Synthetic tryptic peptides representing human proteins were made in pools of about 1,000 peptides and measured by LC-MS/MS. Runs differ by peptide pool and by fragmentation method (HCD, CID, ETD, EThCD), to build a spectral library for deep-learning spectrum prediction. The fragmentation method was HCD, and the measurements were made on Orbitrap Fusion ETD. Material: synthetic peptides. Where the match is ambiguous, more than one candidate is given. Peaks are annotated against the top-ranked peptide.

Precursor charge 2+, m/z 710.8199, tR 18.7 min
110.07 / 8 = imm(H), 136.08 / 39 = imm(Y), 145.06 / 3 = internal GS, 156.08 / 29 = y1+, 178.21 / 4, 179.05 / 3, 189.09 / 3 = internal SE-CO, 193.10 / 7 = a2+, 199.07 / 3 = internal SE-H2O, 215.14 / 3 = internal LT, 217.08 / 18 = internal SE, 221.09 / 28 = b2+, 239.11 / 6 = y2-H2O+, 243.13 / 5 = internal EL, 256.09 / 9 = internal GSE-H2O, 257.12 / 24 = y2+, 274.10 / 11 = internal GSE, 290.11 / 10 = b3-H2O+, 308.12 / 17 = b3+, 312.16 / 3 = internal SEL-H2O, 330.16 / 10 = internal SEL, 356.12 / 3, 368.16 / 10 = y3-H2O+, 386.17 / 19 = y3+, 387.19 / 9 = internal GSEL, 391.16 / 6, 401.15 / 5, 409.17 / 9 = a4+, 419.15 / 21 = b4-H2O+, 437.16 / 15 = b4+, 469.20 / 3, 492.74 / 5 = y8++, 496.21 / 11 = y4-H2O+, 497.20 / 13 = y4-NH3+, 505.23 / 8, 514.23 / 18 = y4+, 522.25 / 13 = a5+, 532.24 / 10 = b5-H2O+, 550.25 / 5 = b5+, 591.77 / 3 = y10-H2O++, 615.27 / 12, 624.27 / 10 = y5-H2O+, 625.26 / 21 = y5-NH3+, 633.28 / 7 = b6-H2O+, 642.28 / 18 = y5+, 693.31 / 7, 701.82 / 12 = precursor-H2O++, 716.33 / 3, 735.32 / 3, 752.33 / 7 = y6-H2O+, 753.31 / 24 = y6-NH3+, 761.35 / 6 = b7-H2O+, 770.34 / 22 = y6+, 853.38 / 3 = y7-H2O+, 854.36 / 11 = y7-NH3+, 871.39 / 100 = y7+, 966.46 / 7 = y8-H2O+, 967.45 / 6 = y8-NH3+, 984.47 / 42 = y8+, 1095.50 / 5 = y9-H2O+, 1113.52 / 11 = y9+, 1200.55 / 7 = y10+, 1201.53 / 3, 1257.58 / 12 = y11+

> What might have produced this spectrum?
YGSELTQQQETH
Probability correct: 0.99

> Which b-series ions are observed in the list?
b2, b3, b4 and b5.

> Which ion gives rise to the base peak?
Peak at m/z 871.39, assigned y7+: the last 7 residues (TQQQETH), charge 1+.

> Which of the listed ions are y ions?
y1, y2, y3, y4, y5, y6, y7, y8, y9, y10 and y11.

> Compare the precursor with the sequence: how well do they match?
By calculation the m/z is 710.8206, which means an error of -1.0 ppm.